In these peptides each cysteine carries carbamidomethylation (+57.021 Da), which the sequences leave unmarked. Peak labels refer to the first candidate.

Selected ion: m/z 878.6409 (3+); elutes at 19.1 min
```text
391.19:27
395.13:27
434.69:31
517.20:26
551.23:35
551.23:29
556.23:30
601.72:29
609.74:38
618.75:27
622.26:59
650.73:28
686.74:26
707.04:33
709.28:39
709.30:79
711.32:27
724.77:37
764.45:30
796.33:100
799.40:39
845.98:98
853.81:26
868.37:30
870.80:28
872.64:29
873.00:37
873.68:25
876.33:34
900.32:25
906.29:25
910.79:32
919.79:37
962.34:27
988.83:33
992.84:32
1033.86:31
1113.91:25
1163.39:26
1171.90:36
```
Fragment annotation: 391.19 (y3) | 551.23 (y4) | 622.26 (y5) | 709.30 (y6) | 796.33 (y7) | 650.73 (b11++) | 919.79 (b16++) | 618.75 (y12-H3PO4++) | 870.80 (b16-H3PO4++) | 910.79 (b16-H2O++) | 845.98 (precursor-H3PO4+++) | 872.64 (precursor-H2O+++)
Match: YESYGMHSDDDANS[+79.9663]DASSACSER
Certainty: medium
Close rivals: YES[+79.9663]YGMHSDDDANSDASSACSER [very low]

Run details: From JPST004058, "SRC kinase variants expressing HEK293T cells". Species of origin: Homo sapiens. Sample conditions: strain: HEK293T; material: cell lysate; extract: TiO2 phosphopeptide enrichment. Proteins were subjected to digestion with trypsin.